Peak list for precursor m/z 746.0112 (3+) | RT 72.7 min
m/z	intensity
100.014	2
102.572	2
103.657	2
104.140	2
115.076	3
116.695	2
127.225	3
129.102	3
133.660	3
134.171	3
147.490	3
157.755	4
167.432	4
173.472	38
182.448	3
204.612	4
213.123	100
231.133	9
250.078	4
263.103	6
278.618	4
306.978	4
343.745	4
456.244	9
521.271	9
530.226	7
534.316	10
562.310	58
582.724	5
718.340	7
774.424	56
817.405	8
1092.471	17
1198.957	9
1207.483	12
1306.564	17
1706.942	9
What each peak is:
* 213.123 = y(2)+
* 263.103 = b(2)+
* 521.271 = y(5)+
* 530.226 = b(5)-H2O+
* 562.310 = int PRPPN
* 718.340 = b(7)+
* 774.424 = y(7)+
* 817.405 = b(8)+
Peptide: FDLGDAVVDGENDDPRPPNPP
Posterior probability: 90%
Runners-up: none
Mods: none
Elemental formula: C96H142N26O36
Calculated mass: 2235.0080 Da
Error: +1.7 ppm
Intensity explained: 57%
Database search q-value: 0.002
Protein match: CD99 antigen (CD99, P14209)
Organism: Homo sapiens
Observed mass: 2235.012 Da
Order not shown by the fragments: F1-D2, L3-V7, D9-D14, P15-R16, P17-N19

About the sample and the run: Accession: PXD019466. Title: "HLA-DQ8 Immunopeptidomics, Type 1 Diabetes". The biological source of the sample is Homo sapiens. Recorded for this sample: material: B lymphoblastoid cells (EBV-transformed), HLA-DQ8 immunopurified peptides; extract: anti-HLA-DQ immunoaffinity, acid elution. The experiment did not involve protease digestion of the sample. Mass spectrometer: Orbitrap Fusion.